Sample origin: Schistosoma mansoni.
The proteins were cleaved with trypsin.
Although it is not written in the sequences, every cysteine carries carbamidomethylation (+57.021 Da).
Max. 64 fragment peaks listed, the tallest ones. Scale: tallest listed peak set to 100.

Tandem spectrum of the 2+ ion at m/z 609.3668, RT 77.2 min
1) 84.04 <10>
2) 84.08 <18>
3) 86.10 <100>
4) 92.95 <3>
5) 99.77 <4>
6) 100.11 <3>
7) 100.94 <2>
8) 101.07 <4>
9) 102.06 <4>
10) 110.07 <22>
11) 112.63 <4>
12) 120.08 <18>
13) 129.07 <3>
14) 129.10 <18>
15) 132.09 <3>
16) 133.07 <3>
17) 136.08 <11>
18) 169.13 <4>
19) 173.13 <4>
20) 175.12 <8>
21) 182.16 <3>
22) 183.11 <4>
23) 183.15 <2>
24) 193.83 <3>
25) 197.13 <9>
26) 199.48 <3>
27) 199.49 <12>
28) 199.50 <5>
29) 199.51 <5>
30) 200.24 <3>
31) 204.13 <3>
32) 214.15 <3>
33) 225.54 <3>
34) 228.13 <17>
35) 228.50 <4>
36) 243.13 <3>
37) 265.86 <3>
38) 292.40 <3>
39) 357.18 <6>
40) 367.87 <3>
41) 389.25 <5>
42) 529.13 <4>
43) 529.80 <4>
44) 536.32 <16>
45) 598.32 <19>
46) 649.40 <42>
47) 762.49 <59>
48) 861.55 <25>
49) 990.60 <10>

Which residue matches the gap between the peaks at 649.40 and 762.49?
A gap of 113.09 fits leucine or isoleucine (L/I), residue mass 113.08.

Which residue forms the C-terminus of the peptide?
Arginine, i.e. R.

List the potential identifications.
GGLEVLLFTIR
Certainty: 99%

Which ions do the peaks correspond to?
imm(L/I): 86.10
y6: 762.49
y5: 649.40
y7: 861.55
imm(F): 120.08
b3: 228.13
y4: 536.32
y8: 990.60
imm(E-H2O): 84.04
y1: 175.12
b4: 357.18
y3: 389.25
imm(E): 102.06
internal LE: 243.13

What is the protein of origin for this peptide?
Spectrin beta chain (A0A3Q0KNV9), residues 359 to 369.

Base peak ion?
The m/z 86.10 peak is imm(L/I), meaning the immonium ion of leucine or isoleucine.

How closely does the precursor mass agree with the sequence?
A theoretical m/z of 609.3663 puts the error at +0.9 ppm.

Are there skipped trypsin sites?
No, none.